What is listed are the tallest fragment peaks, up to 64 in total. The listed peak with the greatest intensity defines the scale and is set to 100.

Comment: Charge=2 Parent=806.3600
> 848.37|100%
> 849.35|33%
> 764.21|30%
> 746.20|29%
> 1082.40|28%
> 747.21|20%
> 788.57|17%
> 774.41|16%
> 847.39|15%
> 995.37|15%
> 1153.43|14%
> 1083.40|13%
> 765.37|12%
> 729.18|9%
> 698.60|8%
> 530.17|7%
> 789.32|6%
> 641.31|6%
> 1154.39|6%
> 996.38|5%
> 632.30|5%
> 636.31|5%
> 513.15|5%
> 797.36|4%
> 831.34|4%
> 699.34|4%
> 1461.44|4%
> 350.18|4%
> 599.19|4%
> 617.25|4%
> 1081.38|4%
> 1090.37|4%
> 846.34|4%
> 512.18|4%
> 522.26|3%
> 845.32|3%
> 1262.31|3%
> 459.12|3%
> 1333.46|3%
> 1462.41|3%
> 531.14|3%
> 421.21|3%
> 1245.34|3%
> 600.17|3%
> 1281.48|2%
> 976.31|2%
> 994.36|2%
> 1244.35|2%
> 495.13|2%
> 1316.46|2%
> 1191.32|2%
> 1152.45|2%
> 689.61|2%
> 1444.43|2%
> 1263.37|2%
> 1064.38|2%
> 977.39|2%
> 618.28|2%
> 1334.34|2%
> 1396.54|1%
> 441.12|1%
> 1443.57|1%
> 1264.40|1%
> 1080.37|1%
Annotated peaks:
ion	m/z
y3	350.18
y4	421.21
y5	522.26
y6	636.31
y8	848.37
y9	995.37
y10	1082.40
y11	1153.43
y12	1281.48
y12 2+	641.31
y13	1396.54
y13 2+	698.60
b4	459.12
b5	530.17
b6	617.25
b7	764.21
b9	976.31
b10	1090.37
b11	1191.32
b12	1262.31
b13	1333.46
b14	1461.44
y8-NH3	831.34
b4-H2O	441.12
b5-H2O	512.18
b5-NH3	513.15
b6-H2O	599.19
b7-H2O	746.20
b12-H2O	1244.35
b12-NH3	1245.34
b13-NH3	1316.46
b14-H2O	1443.57
prec-H2O 2+	797.36
b5 isotope	531.14
b7 isotope	765.37
y8 isotope	849.35
y9 isotope	996.38
y10 isotope	1083.40
y11 isotope	1154.39
b12 isotope	1263.37
b13 isotope	1334.34
b14 isotope	1462.41
Top hit: NTDQASM[Oxidation]PDNTAAQK[Label:2H(4)] (prob. 90%)
Modified residues: oxidation on M7 and a SILAC label on K15
Molecular formula: C62H98[2H]4N20O28S
Calculated mass: 1610.7144 Da
Backbone bonds with an ion: 12 of 14
Precursor neutral mass: 1610.705 Da

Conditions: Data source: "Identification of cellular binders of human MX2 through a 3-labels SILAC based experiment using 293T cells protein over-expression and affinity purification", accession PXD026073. Sample: Homo sapiens. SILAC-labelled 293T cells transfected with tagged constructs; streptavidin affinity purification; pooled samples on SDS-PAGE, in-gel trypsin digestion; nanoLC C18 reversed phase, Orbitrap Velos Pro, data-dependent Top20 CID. Sample conditions: strain: 293T; material: cell lysate; extract: streptavidin affinity purification. Proteins were digested with trypsin. The data come from LTQ Orbitrap Velos. The fragment scans are low resolution (about ±0.5 m/z).